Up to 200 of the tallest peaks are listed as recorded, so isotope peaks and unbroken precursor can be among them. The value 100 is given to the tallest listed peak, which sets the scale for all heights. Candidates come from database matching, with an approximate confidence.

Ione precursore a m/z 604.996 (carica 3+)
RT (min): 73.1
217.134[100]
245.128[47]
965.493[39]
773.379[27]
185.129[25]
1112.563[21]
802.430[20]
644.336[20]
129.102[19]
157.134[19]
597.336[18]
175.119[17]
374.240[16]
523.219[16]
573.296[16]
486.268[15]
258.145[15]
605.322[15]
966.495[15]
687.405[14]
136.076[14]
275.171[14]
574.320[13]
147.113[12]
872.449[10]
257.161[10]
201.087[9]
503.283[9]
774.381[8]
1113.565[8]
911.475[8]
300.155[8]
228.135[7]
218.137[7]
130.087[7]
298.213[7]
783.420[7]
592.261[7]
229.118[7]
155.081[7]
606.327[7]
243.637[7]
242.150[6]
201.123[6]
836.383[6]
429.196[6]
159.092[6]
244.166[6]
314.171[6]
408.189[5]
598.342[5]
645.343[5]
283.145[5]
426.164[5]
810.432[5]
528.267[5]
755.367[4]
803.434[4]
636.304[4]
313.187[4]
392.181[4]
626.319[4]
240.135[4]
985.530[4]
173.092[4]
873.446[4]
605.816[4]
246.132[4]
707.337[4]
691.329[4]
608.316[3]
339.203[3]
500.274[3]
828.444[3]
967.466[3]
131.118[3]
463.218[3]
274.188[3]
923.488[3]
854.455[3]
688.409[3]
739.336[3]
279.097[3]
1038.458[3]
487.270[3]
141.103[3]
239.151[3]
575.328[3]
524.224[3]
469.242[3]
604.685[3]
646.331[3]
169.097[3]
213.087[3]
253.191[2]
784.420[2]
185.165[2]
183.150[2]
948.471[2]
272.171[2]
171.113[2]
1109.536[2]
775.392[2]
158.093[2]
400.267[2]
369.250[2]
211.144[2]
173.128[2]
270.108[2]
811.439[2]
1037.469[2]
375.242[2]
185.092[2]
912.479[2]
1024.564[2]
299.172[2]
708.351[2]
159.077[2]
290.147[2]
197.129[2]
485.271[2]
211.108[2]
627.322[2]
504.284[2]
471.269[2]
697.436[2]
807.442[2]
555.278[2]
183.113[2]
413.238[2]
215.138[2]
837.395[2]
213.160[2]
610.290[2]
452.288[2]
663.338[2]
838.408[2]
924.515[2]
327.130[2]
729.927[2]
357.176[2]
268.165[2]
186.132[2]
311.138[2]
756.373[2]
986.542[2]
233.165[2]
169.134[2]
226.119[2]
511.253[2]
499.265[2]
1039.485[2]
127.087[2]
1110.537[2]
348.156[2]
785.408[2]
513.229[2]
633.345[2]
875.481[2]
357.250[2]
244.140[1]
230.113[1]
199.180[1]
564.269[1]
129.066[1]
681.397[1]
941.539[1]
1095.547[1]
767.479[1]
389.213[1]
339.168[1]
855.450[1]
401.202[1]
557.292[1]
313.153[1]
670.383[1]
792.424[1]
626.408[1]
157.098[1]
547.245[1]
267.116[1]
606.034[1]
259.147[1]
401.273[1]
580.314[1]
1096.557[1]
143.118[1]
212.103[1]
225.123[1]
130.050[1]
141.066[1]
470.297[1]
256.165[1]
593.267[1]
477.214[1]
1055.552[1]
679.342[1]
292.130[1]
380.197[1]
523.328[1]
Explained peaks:
a2 157.13
y1-NH3 158.09
y1 175.12
b2 185.13
b2 13C 186.13
int TAG-H2O 212.10
int TAG 230.11
y4²⁺ 243.64
y4²⁺ 13C 244.14
y2 290.15
b3 298.21
int VEA 300.16
b4 369.25
y3 389.21
int GTEL 401.20
int LVEA 413.24
b5-H2O 452.29
y4-NH3 469.24
b5 470.30
y4 486.27
y4 13C 487.27
b6-H2O 523.33
y5 573.30
y11²⁺ 608.32
y6 644.34
y6 13C 645.34
y13-H2O²⁺ 663.34
b8-H2O 681.40
y7-H2O 755.37
y7-H2O 13C 756.37
y7 773.38
y7 13C 774.38
b9-H2O 810.43
b9-H2O 13C 811.44
b9 828.44
y8 872.45
y8 13C 873.45
b10 941.54
y9 985.53
Potential peptides:
  ALLATAGTELVEASPVDR, probability 0.99
Calculated mass: 1811.9629 Da
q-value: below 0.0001
Observed mass: 1811.966 Da

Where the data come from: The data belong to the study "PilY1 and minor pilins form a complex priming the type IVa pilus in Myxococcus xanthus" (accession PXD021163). Origin (species): Myxococcus xanthus DK 1622. Sample details: strain: DK1622 derivative. Digestion protease: trypsin. The measurements were made on Q Exactive.